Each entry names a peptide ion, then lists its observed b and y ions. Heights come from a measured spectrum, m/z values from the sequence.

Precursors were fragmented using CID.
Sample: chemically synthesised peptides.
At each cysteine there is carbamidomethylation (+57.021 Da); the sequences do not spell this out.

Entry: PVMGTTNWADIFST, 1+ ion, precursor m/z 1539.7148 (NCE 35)
1186.5562/1000 = b11
1073.4720/890 = b10
1333.6245/739 = b12
1420.6566/369 = b13
887.4080/249 = b8
958.4451/195 = b9
701.3287/121 = b7
1343.5936/112 = y12
953.4363/50 = y8
1212.5531/45 = y11
839.3934/27 = y7
1054.4840/27 = y9
486.2381/18 = b5
587.2858/18 = b6
653.3141/11 = y6
1442.6620/8 = y13
582.2770/8 = y5
1155.5317/5 = y10
467.2500/3 = y4

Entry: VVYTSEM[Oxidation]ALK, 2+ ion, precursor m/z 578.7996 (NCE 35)
958.4550/1000 = y8
479.7311/583 = y8^2
795.3917/285 = y7
199.1441/201 = b2
694.3440/172 = y6
1010.4863/99 = b9
362.2074/89 = b3
607.3120/80 = y5
463.2551/66 = b4
897.4022/29 = b8
550.2871/28 = b5
478.2694/27 = y4
331.2340/23 = y3
260.1969/21 = y2
529.2654/20 = y9^2
826.3651/13 = b7
1057.5234/11 = y9
679.3297/11 = b6
398.1995/1 = y7^2

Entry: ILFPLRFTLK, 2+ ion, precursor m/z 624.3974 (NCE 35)
511.3133/1000 = y8^2
874.5509/552 = y7
437.7791/276 = y7^2
1021.6193/253 = y8
567.8553/176 = y9^2
227.1754/151 = b2
1101.6819/120 = b9
988.5978/73 = b8
374.2438/32 = b3
740.4818/31 = b6
664.4141/30 = y5
260.1969/23 = y2
777.4981/20 = y6
508.3130/20 = y4
887.5502/15 = b7
1134.7034/12 = y9
584.3807/12 = b5
361.2445/8 = y3
551.3446/7 = b9^2
471.2966/7 = b4
494.8026/6 = b8^2
389.2527/6 = y6^2
444.2787/1 = b7^2
370.7445/1 = b6^2

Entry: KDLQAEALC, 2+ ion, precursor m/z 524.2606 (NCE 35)
869.4727/1000 = b8
179.0485/375 = y1
685.3515/343 = b6
756.3887/279 = b7
363.1697/220 = y3
292.1326/205 = y2
563.2494/169 = y5
556.3090/147 = b5
485.2718/134 = b4
492.2122/133 = y4
357.2133/36 = b3
691.3079/35 = y6
435.2400/30 = b8^2
919.4189/20 = y8
378.6980/14 = b7^2
804.3920/11 = y7
244.1292/8 = b2
343.1794/1 = b6^2
243.1396/1 = b4^2

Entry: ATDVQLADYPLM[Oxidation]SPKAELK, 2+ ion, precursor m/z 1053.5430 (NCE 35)
1292.6919/1000 = y11
1129.6285/895 = y10
1407.7189/468 = y12
1478.7560/450 = y13
814.3941/260 = b8
977.4575/260 = b9
909.9871/211 = y16^2
1591.8400/185 = y14
772.4564/148 = y7
796.4236/139 = y14^2
628.3301/103 = b6
685.4243/102 = y6
699.3672/96 = b7
1846.8892/92 = b17
919.4918/84 = y8
860.4529/77 = y15^2
967.5006/75 = y17^2
1032.5758/75 = y9
1018.0245/59 = y18^2
1334.6296/54 = b12
515.2460/46 = b5
980.4902/44 = b18^2
1719.8986/42 = y15
923.9482/41 = b17^2
1187.5942/35 = b11
387.1874/33 = b4
565.3179/31 = y10^2
460.2766/29 = y4
1421.6617/28 = b13
646.8496/27 = y11^2
1717.8466/24 = b16
739.8816/17 = y13^2
588.3715/16 = y5
1074.5103/13 = b10
859.4269/12 = b16^2
389.2395/11 = y3
704.3630/8 = y12^2
1646.8094/5 = b15
1818.9670/5 = y16
823.9084/5 = b15^2
1518.7145/3 = b14

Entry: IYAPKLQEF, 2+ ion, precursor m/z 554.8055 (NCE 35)
832.4564/1000 = y7
761.4192/719 = y6
277.1547/581 = b2
348.1918/344 = b3
472.2660/140 = b8^2
814.4822/137 = b7
943.5247/118 = b8
416.7318/92 = y7^2
995.5197/51 = y8
498.2635/33 = y8^2
686.4236/27 = b6
295.1288/27 = y2
166.0863/23 = y1
664.3665/16 = y5
423.1874/13 = y3
381.2133/10 = y6^2
407.7447/9 = b7^2
573.3395/4 = b5
445.2445/4 = b4
343.7154/1 = b6^2